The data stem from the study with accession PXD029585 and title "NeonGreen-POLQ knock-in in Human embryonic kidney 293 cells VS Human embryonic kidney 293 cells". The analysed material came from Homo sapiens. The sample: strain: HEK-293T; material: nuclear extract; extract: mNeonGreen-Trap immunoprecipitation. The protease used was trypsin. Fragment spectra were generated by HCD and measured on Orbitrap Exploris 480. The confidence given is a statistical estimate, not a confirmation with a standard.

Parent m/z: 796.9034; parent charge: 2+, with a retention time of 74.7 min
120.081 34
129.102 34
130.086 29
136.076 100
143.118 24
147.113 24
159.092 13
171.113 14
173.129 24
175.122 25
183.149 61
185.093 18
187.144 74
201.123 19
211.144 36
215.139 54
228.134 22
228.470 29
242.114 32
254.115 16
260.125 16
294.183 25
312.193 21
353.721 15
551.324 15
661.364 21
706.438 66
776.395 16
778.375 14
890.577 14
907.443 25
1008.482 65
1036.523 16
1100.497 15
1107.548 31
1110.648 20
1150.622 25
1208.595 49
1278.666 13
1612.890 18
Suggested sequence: SSPLTVTMDWQSIK
Assignment confidence: high, 99%
Alternatives: n/a
PTMs: none
Elemental formula: C70H113N17O23S
Precursor error: +0.4 ppm
Source protein: DNA helicase MCM8 (MCM8, Q9UJA3)
Protein positions: 279-292
Organism: Homo sapiens
Ion assignments: y(1)-H2O (129.10) | y(1)-NH3 (130.09) | y(1) (147.11) | Imm-W (159.09) | b(3)-H2O (254.12) | internal-PLT-H2O (294.18) | internal-PLT (312.19) | y(5) (661.36) | y(6) (776.40) | y(7) (907.44) | y(8) (1008.48) | b(10)-H2O (1100.50) | y(9) (1107.55) | y(10) (1208.60)
Further peaks fit a co-eluting peptide: TTGIVMDSGDGVTHTVPIYEGYALPHAILR, charge 4, m/z 796.66; its peaks: b(3) (260.13) | y(6) (706.44) | y(10) (1110.65) | y(14) (1612.89)